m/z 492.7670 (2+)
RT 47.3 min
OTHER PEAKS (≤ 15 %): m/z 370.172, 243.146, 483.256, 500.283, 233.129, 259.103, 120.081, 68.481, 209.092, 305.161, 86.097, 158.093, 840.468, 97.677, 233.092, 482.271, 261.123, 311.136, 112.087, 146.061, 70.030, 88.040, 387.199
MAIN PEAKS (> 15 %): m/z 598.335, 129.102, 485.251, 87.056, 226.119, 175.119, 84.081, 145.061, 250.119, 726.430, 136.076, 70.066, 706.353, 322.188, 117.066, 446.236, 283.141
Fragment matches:
mz,ion
175.119,y1 +R
322.188,y2 +F
485.251,y3 +Y
598.335,y4 +L
726.430,y5 +K
840.468,y6 +N
145.061,b2 +SG
259.103,b3 +N
387.199,b4 +K
500.283,b5 +L
158.093,y1-NH3
305.161,y2-NH3
370.172,b4-NH3
482.271,b5-H2O
483.256,b5-NH3
117.066,a2
243.146,internal NK
84.081,immonium K-NH3
86.097,immonium L/I
87.056,immonium N
112.087,immonium R-NH3
120.081,immonium F
136.076,immonium Y
Assignment: SGNKLYFR
Estimated probability: 0.99
PTMs: none; Elemental formula: C45H69N13O12; Precursor mass error: +0.6 ppm; Matched intensity: 64%; Bonds covered: 6 of 7; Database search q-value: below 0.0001

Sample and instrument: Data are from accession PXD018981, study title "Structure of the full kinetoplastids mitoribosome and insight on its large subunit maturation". Species listed for the study: Leishmania tarentolae and Trypanosoma cruzi cruzi. Proteins were subjected to digestion with trypsin. Fragment spectra were generated by HCD and measured on Q Exactive.